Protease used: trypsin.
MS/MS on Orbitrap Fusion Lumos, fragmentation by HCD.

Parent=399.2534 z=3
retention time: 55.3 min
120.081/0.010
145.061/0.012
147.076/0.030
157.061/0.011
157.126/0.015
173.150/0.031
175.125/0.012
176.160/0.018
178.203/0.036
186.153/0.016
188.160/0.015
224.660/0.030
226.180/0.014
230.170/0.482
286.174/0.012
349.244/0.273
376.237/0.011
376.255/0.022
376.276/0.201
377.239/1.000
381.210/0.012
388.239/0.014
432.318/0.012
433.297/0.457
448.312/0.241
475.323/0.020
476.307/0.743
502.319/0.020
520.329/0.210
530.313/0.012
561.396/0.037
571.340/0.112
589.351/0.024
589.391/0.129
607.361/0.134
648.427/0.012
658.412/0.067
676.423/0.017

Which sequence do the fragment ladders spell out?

The precursor m/z of 399.2534 at charge 3+ translates to a neutral mass of 1194.738 Da.

y series, read from the C-terminus, starting from water plus a proton (19.018):
y1 376.276: +357.258 = K(+229.16)
y2 433.297: +57.021 = G
y3 520.329: +87.032 = S
y4 607.361: +87.032 = S
The gap from the last y ion to the whole peptide (MH+) is 588.38, which corresponds to an unresolved gap

b-ion series, N-terminus onward, starting at 1.007 (a proton):
b1 377.239: +376.232 = F with the terminal +229.16
b2 476.307: +99.068 = V
b3 589.391: +113.084 = L/I
b4 676.423: +87.032 = S
Interval from the last b ion to the full peptide (MH+ less H2O): 501.31 = an unresolved gap

The matching peptide is (+229.16)-FVLSSGK(+229.16); 1194.738 Da is its calculated mass. The steps do not tell L from I, so the letters chosen there are not shown by the ladders.

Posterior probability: 99%
Matched peaks:
- 376.276: y1
- 433.297: y2
- 520.329: y3
- 607.361: y4
- 377.239: b1
- 476.307: b2
- 589.391: b3
- 676.423: b4
- 502.319: y3-H2O
- 589.351: y4-H2O
- 658.412: b4-H2O
- 349.244: a1
- 448.312: a2
- 561.396: a3
- 648.427: a4
- 145.061: internal SG
- 120.081: F immonium
- 230.170: tag ion